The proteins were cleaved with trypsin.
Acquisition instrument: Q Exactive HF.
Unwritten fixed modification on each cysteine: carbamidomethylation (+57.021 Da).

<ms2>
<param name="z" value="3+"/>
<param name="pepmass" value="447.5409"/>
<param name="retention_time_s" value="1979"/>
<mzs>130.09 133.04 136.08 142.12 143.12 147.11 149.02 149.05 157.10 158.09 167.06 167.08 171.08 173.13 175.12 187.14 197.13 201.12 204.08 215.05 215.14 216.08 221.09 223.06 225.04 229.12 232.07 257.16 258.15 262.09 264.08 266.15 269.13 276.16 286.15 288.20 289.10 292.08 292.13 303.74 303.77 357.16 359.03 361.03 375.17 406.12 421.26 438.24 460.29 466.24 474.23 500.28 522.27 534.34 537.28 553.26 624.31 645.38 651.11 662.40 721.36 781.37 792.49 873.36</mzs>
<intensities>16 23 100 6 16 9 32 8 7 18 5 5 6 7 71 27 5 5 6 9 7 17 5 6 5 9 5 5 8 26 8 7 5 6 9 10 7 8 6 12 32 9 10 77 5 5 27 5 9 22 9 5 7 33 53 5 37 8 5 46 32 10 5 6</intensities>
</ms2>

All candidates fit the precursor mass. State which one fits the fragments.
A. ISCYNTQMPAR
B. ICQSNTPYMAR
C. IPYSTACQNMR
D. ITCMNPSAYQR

D, that is, ITCMNPSAYQR. Matched b and y ions per candidate: 2 for A, 1 for B, 1 for C and 7 for D.

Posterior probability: 0.99
What each peak is: 133.04 = immonium C(cam) | 136.08 = immonium Y | 158.09 = y1-17 | 175.12 = y1 | 187.14 = a2 | 197.13 = b2-18 | 215.14 = b2 | 286.15 = y2-17 | 357.16 = b3-18 | 375.17 = b3 | 406.12 = int(CMN) | 466.24 = y3 | 537.28 = y4 | 624.31 = y5 | 721.36 = y6